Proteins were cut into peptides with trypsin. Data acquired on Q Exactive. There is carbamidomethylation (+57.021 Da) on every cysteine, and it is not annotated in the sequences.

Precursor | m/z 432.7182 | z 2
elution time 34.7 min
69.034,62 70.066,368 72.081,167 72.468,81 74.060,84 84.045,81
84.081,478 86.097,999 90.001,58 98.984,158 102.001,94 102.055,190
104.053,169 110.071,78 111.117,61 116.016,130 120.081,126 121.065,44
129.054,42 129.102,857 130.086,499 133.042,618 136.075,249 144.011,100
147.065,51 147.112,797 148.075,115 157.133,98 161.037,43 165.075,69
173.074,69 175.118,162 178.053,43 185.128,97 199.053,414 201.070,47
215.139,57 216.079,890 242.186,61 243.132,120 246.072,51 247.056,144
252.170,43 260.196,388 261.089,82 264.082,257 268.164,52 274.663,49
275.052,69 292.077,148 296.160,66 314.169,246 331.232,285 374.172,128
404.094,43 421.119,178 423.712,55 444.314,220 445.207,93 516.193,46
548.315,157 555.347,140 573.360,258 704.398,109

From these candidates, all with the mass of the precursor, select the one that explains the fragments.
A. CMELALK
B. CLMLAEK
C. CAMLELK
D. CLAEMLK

CMELALK (A). Matched fragment ions of the b and y series: 8 for A, 3 for B, 3 for C and 4 for D.

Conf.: 0.99
Matched peaks: 147.11 is y1+, 260.20 is y2+, 331.23 is y3+, 444.31 is y4+, 573.36 is y5+, 704.40 is y6+, 292.08 is b2+, 421.12 is b3+, 129.10 is y1-H2O+, 130.09 is y1-NH3+, 242.19 is y2-H2O+, 555.35 is y5-H2O+, 516.19 is b4-H2O+, 133.04 is a1+, 264.08 is a2+, 423.71 is parent-H2O++, 157.13 is int. LA-CO, 185.13 is int. LA, 215.14 is int. EL-CO, 243.13 is int. EL, 261.09 is int. ME, 296.16 is int. ELA-H2O, 314.17 is int. ELA, 374.17 is int. MEL, 445.21 is int. MELA, 84.05 is E-H2O immonium, 84.08 is K-NH3 immonium, 86.10 is L/I immonium, 102.06 is E immonium, 104.05 is M immonium